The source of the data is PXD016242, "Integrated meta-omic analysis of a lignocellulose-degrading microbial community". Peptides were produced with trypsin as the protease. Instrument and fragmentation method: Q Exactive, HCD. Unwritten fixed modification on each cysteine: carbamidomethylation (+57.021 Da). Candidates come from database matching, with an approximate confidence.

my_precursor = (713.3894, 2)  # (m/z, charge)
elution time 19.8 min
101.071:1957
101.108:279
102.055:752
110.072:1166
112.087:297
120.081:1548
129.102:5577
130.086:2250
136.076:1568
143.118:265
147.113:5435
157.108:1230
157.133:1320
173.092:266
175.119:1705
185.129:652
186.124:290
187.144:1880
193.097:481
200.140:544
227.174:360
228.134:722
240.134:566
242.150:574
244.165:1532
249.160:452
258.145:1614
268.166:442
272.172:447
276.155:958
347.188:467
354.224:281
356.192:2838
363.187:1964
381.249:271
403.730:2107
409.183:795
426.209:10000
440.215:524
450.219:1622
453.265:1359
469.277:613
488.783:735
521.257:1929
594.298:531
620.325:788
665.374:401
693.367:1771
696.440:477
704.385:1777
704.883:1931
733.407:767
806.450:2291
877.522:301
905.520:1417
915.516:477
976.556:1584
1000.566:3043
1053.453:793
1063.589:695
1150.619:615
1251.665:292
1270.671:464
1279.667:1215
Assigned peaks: 147.113 y1+; 276.155 y2+; 363.187 y3+; 450.219 y4+; 521.257 y5+; 620.325 y6+; 733.407 y7+; 1000.566 y10+; 426.209 b4+; 594.298 b6+; 693.367 b7+; 347.188 b7++; 806.450 b8+; 403.730 b8++; 905.520 b9+; 453.265 b9++; 976.556 b10+; 488.783 b10++; 1063.589 b11+; 1150.619 b12+; 1279.667 b13+; 129.102 y1-H2O+; 130.086 y1-NH3+; 258.145 y2-H2O+; 1251.665 y13-H2O+; 409.183 b4-NH3+; 665.374 a7+; 877.522 a9+; 704.385 precursor-H2O++; 268.166 int. PAV; 381.249 int. PAVL; 101.108 imm. K; 102.055 imm. E; 112.087 imm. R-NH3; 704.883 precursor-H2O++ M+1
Possible peptides:
1. RPGDPAVLVASSEK [0.99]
Modified residues: none | Calculated monoisotopic mass: 1424.7623 Da | Explained intensity: 69% | Bonds covered: 9 of 13 | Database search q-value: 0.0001 | Species: Acetivibrio thermocellus | Observed mass: 1424.764 Da